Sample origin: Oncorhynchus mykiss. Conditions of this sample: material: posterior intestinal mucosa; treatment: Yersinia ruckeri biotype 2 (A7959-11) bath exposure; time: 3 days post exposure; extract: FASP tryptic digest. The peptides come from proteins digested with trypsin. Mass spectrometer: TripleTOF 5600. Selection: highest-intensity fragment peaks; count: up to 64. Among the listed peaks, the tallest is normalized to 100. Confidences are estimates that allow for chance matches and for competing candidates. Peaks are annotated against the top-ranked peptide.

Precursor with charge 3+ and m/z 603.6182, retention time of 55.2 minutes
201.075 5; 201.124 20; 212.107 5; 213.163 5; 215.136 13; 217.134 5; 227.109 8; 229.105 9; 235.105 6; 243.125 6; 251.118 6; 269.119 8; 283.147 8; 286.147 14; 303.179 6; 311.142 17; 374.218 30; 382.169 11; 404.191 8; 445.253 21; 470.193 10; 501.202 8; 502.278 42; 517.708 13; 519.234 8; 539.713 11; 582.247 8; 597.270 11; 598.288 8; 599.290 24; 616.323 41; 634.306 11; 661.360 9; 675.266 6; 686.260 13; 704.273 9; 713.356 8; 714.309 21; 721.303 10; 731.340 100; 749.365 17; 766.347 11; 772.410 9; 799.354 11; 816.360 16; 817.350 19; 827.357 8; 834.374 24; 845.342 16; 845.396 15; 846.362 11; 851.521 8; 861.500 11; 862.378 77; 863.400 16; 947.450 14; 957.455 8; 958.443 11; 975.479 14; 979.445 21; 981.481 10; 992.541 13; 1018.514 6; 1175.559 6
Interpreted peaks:
y2 303.18
y3 374.22
y4 445.25
y5 502.28
y6 616.32
y7 731.34
y8 862.38
y9 975.48
b7 721.30
b8 834.37
b9 947.45
y2-NH3 286.15
y5-NH3++ 243.13
y6-NH3 599.29
y7-NH3 714.31
y8-NH3 845.34
y9-H2O 957.46
y9-NH3 958.44
b7-NH3 704.27
b8-H2O 816.36
b8-NH3 817.35
int. SI 201.12
Candidate sequences:
  AMGPNYSIIMDNGAAQR [confident]
Mods: none
Formula: C75H121N23O25S2
Precursor error: -1.0 ppm
Explained intensity: 57%
Bond coverage: 9 of 16
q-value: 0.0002